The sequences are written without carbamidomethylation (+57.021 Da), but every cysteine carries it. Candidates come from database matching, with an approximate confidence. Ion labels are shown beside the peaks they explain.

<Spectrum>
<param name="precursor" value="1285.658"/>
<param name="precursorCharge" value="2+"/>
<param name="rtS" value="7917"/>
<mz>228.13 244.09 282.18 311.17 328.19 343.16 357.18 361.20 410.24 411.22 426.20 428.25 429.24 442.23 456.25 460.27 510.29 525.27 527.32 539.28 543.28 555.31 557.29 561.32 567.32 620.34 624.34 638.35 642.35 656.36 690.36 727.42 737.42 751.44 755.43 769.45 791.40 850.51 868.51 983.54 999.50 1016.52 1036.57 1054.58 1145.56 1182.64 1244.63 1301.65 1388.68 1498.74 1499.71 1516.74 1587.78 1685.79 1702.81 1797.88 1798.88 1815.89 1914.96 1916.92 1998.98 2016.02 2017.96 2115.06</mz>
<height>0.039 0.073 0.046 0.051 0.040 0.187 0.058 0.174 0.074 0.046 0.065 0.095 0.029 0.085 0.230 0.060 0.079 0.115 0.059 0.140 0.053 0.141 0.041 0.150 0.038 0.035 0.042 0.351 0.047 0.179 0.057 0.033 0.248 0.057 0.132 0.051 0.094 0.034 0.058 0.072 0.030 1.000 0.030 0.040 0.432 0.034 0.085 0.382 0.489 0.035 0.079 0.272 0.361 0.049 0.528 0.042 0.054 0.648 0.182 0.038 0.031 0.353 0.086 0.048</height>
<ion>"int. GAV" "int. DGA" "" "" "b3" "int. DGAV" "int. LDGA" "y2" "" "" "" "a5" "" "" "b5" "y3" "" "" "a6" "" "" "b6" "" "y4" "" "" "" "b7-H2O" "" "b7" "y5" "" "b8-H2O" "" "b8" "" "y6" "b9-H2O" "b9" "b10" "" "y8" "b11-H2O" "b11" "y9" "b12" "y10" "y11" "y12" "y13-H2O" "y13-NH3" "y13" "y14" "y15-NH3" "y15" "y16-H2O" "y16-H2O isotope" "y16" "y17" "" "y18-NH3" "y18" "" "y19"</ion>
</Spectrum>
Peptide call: VLDGAVTVLDAQSGVEPQTETVWR (high, 99%)
Formula: C112H180N30O39; Intensity explained: 86%; Precursor neutral mass: 2569.301 Da; Order not fixed by the main ion series: V1-D3, G4-A5, P17-Q18, W23-R24

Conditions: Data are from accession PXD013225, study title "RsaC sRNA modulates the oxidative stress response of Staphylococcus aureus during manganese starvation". Organism of origin: Staphylococcus aureus. Sample details: material: cytoplasmic proteins; method: label-free nanoLC-MS/MS. The peptides result from digestion with trypsin.